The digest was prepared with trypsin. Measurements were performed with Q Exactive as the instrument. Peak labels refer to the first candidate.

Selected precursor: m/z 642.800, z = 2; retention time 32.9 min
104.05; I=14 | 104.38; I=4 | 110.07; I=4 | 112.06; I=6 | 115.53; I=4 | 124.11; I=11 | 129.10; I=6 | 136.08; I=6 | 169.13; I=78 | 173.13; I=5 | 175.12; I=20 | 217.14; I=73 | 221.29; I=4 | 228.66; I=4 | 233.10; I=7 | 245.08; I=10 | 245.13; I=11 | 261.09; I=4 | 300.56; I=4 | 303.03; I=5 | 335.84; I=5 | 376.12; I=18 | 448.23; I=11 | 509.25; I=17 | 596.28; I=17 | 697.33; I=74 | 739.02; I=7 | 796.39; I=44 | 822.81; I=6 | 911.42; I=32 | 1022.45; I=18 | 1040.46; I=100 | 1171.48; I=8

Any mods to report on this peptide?
No, none.

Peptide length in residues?
Length: 11 residues.

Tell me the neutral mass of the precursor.
M = (m/z − 1.00728) × 2 = 1283.585 Da.

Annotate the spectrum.
175.12 = y1, 509.25 = y4, 596.28 = y5, 697.33 = y6, 796.39 = y7, 911.42 = y8, 1040.46 = y9, 245.13 = b2, 1022.45 = y9-H2O, 217.14 = a2, 233.10 = internal-ME-CO, 245.08 = internal-ED, 261.09 = internal-ME, 376.12 = internal-MED, 104.05 = M immonium, 136.08 = Y immonium

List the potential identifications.
IMEDVTSGNYR
Confidence: very high, 99%